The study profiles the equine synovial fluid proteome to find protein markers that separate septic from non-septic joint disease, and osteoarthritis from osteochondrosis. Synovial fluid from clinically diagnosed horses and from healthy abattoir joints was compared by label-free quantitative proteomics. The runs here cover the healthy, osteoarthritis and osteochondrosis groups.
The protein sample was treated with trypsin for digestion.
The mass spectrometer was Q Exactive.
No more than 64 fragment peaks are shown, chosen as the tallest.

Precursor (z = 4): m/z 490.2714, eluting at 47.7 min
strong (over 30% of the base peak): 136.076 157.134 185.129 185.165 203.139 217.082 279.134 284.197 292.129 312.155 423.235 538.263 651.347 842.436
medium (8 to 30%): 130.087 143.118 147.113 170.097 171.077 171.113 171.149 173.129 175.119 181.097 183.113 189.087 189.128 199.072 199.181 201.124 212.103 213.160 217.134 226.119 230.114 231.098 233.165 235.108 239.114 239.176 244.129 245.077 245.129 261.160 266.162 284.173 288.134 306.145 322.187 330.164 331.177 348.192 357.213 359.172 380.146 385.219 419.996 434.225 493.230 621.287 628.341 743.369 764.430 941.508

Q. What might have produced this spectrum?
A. ISEYQLVALVVDKDTHK
ID confidence: firm

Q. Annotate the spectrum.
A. imm(Y) 136.076, int. LVA 284.197, b(3)-H2O 312.155, y(7) 842.436, y(6) 743.369, y(1) 147.113, b(2)-H2O 183.113, a(2) 173.129, y(5) 628.341, y(8) 941.508, b(2) 201.124, y(3) 385.219, b(3) 330.164, y(1)-NH3 130.087, b(5) 621.287, b(4) 493.230, int. SEY 380.146, y(2)-H2O 266.162, y(2) 284.173
Looks chimeric with: ESLLDTFR/2 at m/z 490.76, with y(1) 175.119, b(2) 217.082, y(2) 322.187, y(3) 423.235, y(4) 538.263, y(5) 651.347, y(6) 764.430